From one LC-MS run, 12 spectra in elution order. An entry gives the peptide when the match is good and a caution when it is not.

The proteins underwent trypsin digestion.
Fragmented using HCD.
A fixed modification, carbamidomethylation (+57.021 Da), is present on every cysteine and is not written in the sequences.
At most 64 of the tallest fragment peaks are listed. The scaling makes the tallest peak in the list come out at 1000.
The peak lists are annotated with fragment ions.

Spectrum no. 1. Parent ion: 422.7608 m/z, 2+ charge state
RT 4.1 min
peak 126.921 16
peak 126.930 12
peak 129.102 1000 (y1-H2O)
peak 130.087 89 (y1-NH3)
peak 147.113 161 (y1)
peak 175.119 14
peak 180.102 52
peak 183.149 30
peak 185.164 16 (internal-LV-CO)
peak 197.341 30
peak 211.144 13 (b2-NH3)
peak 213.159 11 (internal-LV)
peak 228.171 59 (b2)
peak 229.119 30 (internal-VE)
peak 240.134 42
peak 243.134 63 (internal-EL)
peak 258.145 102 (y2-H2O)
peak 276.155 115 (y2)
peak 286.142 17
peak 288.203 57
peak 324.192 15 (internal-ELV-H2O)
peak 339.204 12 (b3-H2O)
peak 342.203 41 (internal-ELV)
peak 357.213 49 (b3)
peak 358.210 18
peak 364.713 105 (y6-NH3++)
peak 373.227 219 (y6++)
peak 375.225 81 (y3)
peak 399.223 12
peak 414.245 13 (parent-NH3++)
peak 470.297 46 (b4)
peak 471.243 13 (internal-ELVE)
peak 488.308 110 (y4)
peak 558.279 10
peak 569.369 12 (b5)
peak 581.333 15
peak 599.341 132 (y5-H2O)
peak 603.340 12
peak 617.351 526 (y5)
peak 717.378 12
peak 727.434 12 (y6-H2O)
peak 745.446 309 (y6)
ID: VKELVEK
Assignment confidence: good
PTMs: none

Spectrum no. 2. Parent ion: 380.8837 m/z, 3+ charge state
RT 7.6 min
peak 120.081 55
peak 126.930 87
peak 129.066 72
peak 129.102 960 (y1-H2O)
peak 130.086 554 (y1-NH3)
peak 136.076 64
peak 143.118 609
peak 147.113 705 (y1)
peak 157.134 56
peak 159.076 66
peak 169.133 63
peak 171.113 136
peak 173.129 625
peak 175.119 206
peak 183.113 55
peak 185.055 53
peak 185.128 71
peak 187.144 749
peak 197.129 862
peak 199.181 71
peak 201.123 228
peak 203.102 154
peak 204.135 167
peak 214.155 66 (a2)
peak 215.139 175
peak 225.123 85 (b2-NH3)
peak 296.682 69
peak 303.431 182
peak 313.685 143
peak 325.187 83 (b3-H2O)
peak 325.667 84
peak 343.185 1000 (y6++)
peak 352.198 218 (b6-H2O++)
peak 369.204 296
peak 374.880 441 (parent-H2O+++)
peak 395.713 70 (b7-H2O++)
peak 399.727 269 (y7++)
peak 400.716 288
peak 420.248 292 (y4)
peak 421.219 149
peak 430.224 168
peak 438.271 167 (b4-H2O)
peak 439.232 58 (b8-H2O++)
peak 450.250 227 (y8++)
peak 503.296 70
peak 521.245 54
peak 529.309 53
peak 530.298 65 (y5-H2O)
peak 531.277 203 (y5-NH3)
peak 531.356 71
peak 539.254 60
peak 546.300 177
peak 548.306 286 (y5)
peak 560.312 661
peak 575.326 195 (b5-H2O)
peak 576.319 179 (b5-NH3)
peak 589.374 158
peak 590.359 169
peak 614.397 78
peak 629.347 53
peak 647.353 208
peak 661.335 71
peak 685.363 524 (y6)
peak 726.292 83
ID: QLTIHQSSVK
Assignment confidence: firm
PTMs: none

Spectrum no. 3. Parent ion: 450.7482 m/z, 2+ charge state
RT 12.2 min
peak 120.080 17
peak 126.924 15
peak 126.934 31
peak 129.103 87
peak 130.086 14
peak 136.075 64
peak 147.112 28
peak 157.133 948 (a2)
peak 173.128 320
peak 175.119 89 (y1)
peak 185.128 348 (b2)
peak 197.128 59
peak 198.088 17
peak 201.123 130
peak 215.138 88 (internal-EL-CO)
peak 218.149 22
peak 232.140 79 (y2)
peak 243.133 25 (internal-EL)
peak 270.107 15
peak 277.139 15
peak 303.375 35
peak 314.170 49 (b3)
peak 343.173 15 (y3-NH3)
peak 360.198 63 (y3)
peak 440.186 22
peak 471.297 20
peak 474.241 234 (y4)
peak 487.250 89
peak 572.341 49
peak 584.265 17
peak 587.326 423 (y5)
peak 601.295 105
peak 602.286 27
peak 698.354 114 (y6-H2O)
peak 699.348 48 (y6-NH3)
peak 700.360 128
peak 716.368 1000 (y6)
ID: LAELNQGR
Assignment confidence: firm
PTMs: none

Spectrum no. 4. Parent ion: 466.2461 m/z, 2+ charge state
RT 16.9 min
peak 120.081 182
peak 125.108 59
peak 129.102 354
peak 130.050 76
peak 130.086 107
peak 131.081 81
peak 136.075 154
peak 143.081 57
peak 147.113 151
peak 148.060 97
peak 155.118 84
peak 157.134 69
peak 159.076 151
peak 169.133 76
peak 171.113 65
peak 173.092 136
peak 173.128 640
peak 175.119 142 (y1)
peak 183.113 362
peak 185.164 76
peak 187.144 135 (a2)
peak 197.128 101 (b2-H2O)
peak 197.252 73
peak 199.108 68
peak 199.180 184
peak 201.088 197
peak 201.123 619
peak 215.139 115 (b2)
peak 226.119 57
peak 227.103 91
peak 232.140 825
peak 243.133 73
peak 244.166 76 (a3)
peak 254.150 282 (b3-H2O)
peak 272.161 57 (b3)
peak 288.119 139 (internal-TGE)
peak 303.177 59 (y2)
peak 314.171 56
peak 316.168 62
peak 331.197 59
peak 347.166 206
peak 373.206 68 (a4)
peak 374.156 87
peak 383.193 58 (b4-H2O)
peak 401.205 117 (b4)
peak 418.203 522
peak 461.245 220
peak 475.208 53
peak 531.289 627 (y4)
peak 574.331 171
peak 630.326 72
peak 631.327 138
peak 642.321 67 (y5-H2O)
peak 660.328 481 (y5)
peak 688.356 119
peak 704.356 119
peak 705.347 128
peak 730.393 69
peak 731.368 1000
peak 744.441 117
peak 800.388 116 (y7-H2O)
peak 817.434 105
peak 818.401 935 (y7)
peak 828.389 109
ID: LTGEDIQR
Assignment confidence: tentative
Also possible: LGTEQEVR (tentative)

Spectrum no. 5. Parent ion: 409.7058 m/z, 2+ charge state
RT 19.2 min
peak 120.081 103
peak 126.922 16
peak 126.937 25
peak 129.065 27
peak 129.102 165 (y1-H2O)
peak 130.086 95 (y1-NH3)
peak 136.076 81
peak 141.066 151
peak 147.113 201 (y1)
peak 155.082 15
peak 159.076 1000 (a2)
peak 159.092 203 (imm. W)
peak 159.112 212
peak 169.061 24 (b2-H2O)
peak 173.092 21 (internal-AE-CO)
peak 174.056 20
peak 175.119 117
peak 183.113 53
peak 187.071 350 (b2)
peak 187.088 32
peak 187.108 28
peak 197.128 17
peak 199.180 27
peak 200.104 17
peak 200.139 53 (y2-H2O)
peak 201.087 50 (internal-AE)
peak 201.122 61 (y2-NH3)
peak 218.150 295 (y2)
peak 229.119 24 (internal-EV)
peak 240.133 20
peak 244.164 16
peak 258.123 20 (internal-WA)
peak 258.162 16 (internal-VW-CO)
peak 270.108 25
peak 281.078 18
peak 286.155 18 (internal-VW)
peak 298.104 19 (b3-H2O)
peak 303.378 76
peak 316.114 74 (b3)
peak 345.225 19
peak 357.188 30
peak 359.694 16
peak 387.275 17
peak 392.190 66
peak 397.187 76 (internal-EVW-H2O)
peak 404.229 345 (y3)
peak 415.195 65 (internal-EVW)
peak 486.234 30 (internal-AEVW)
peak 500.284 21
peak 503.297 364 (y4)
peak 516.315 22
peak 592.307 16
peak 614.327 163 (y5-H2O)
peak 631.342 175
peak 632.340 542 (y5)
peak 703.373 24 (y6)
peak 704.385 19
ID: DAEVWAK
Assignment confidence: good
PTMs: none

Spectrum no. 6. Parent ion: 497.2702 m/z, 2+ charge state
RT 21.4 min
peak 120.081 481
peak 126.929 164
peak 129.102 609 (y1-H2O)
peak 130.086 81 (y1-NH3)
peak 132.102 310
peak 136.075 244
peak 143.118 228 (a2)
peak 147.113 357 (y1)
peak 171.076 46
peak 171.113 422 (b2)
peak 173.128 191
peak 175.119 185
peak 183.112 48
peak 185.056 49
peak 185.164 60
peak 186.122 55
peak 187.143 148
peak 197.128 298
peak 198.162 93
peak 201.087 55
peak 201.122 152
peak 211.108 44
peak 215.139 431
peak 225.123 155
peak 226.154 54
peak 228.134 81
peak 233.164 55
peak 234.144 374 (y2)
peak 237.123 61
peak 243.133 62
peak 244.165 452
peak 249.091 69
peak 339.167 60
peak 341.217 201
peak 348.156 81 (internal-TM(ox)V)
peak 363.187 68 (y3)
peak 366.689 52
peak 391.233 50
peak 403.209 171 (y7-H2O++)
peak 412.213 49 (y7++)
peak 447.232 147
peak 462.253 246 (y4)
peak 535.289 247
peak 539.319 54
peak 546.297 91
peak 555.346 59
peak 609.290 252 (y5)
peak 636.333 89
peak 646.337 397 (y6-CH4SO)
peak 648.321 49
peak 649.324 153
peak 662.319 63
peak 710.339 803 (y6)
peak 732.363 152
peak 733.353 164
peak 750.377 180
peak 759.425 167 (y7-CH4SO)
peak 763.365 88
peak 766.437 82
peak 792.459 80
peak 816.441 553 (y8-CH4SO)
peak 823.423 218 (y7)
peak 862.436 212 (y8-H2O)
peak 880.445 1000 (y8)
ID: LGLTM(ox)VESK
Assignment confidence: firm
PTMs: oxidation on M5

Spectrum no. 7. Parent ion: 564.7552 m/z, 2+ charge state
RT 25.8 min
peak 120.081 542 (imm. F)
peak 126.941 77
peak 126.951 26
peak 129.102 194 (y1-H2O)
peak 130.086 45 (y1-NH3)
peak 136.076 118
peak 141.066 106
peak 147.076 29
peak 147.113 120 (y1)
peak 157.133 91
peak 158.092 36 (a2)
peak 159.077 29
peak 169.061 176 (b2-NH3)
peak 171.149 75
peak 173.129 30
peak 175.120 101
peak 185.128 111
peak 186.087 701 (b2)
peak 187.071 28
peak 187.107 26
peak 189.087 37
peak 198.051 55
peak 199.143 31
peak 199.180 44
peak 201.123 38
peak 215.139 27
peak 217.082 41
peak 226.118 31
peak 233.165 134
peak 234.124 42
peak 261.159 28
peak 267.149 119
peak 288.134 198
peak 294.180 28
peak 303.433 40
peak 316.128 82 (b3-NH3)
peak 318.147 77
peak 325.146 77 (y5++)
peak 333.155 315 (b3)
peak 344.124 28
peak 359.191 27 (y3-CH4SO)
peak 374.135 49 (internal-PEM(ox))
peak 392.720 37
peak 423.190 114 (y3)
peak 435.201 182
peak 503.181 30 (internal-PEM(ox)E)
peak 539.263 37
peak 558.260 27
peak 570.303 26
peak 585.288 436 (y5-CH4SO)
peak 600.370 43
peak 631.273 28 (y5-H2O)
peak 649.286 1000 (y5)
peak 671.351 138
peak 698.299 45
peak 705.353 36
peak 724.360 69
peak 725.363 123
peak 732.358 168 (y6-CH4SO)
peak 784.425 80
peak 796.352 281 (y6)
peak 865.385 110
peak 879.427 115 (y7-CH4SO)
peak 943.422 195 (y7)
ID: ANFFPEM(ox)EK
Assignment confidence: good
PTMs: oxidation on M7

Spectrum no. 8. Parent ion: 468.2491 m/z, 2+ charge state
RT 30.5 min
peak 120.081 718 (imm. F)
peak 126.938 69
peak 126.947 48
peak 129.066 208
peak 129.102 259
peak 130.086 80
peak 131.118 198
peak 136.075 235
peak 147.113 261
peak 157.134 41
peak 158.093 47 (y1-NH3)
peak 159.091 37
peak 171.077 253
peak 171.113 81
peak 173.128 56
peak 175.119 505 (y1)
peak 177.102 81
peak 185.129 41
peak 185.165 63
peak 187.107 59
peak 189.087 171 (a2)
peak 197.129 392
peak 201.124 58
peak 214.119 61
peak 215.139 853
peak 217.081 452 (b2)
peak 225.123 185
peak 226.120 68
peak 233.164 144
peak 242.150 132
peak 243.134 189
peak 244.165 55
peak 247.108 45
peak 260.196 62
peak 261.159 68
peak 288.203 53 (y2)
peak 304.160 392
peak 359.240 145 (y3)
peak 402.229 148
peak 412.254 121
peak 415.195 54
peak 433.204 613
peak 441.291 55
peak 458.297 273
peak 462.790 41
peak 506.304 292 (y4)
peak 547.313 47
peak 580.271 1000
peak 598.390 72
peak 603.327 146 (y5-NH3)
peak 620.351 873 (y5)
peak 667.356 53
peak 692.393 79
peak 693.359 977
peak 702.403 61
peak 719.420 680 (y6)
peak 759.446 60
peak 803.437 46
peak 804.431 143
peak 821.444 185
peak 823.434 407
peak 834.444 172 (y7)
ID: TDVNFALR
Assignment confidence: firm
PTMs: none

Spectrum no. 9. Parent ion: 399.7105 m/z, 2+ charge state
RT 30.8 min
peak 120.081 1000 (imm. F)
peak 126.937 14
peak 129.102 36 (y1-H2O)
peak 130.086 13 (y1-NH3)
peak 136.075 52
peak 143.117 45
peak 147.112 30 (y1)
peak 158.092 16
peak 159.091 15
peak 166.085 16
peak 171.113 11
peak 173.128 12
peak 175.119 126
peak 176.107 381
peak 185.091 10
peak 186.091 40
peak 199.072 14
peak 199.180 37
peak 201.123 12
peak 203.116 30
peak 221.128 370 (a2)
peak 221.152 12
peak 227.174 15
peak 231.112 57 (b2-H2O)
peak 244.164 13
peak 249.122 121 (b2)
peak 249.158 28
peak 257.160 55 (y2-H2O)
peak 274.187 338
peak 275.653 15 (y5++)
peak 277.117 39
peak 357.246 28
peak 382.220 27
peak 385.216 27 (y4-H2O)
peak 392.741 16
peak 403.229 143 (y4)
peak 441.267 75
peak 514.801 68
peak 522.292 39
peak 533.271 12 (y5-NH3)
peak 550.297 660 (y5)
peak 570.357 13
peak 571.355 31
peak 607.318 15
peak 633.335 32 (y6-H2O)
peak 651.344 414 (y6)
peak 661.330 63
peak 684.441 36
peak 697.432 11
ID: FTFGAQK
Assignment confidence: fair

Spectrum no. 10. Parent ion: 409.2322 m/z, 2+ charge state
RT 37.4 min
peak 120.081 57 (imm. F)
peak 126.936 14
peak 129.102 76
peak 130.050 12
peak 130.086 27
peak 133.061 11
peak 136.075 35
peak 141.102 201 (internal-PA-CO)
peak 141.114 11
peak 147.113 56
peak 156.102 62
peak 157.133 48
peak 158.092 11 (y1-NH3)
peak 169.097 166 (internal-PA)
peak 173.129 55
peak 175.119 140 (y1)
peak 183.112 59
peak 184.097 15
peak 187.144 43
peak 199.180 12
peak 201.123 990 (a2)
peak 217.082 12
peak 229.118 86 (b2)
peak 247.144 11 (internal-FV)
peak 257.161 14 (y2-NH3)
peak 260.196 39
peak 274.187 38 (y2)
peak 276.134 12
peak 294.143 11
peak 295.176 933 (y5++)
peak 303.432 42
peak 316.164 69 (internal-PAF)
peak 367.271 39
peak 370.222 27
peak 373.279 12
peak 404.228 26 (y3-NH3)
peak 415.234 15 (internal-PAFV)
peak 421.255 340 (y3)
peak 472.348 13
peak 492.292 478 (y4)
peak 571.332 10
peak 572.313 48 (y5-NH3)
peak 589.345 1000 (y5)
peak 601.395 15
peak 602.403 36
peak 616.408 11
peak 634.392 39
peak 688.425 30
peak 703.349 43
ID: DIPAFVR
Assignment confidence: good
PTMs: none

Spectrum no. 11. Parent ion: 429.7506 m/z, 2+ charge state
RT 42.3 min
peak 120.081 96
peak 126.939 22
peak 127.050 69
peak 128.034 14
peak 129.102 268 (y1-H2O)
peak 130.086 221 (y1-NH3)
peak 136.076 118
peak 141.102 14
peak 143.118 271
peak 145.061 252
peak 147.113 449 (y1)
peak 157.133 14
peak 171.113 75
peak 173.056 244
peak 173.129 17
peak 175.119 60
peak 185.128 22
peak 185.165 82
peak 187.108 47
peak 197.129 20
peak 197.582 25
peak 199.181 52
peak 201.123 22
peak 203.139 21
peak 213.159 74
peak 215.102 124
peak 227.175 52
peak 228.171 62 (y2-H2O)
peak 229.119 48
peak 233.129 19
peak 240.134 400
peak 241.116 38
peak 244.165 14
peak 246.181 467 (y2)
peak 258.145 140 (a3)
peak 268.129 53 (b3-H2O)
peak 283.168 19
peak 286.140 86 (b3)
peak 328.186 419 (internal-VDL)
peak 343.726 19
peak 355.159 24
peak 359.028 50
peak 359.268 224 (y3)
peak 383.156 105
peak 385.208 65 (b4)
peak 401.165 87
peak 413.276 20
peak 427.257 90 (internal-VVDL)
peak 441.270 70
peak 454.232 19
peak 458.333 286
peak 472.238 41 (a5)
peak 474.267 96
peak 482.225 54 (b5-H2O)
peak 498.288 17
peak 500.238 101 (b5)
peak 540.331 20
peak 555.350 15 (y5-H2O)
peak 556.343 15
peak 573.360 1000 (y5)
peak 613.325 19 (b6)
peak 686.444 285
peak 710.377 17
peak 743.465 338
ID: ADVVDLVK
Assignment confidence: speculative
Also possible: GEVDVVIK (speculative)

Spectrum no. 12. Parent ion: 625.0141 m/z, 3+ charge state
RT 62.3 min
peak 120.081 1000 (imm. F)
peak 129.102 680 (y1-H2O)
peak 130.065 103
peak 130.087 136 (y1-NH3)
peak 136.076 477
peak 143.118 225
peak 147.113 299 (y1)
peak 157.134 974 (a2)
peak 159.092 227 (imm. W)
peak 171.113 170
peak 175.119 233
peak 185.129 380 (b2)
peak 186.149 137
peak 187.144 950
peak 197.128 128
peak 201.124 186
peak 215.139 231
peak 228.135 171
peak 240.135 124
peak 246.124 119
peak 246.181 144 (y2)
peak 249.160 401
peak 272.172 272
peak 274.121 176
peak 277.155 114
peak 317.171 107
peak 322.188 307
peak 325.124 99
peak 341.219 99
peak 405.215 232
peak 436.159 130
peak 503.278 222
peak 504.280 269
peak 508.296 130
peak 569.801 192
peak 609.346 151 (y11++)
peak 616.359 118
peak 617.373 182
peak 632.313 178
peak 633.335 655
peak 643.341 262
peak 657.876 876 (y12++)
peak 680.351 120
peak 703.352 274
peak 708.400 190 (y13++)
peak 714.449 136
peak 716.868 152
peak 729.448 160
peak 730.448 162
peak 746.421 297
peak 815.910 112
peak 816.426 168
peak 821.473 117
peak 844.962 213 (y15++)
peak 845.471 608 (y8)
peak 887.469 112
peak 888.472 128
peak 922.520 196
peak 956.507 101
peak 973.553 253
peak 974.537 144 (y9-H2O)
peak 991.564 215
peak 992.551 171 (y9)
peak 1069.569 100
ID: AISWTPPKFTDNVAVVK
Assignment confidence: good
PTMs: none